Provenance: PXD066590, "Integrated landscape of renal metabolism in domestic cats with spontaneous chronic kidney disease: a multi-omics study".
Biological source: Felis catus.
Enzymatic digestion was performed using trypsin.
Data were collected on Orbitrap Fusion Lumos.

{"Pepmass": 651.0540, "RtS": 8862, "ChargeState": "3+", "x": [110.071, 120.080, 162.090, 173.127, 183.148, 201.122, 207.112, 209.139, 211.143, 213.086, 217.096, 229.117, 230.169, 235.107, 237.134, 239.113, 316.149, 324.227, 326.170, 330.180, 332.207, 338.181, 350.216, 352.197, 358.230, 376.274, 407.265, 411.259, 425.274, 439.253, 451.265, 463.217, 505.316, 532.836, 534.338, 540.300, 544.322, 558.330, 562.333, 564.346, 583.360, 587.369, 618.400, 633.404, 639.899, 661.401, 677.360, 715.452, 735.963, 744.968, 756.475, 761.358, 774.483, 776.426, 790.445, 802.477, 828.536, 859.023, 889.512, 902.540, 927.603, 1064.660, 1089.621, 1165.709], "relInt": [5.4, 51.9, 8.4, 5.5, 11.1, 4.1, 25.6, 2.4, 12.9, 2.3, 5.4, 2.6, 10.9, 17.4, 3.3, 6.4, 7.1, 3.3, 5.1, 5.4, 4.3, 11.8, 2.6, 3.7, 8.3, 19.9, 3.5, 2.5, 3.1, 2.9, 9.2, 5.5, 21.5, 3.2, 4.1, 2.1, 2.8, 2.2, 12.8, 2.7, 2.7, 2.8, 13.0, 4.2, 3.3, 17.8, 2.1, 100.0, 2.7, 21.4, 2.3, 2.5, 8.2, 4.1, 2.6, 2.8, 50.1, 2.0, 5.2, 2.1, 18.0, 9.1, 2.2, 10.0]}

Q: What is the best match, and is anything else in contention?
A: {"FSLDPLITHVLPLEK(+229.16)": "secure"}

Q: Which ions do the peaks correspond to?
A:
immonium H	110.071
immonium F	120.080
internal-SL-28	173.127
internal-PL-28	183.148
internal-SL	201.122
a(2)	207.112
internal-HV-28	209.139
internal-PL	211.143
internal-DP	213.086
b(2)-18	217.096
internal-LD	229.117
tag ion	230.169
b(2)	235.107
internal-HV	237.134
internal-TH	239.113
internal-SLD	316.149
internal-PLI	324.227
internal-LDP	326.170
b(3)-18	330.180
internal-THV	338.181
internal-HVL	350.216
internal-ITH	352.197
y(4)^2	358.230
y(1)	376.274
internal-PLIT	425.274
internal-LDPL	439.253
internal-ITHV	451.265
b(4)	463.217
y(2)	505.316
y(7)^2	532.836
internal-PLITH	562.333
y(8)^2	583.360
y(3)	618.400
y(9)^2	639.899
internal-PLITHV	661.401
y(4)	715.452
y(11)-18^2	735.963
y(11)^2	744.968
y(12)^2	802.477
y(5)	828.536
y(13)^2	859.023
y(14)^2	902.540
y(6)	927.603
y(7)	1064.660
y(8)	1165.709

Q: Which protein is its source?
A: alcohol dehydrogenase (ADH1C, A0ABI7ZWV5), residues 341 to 355.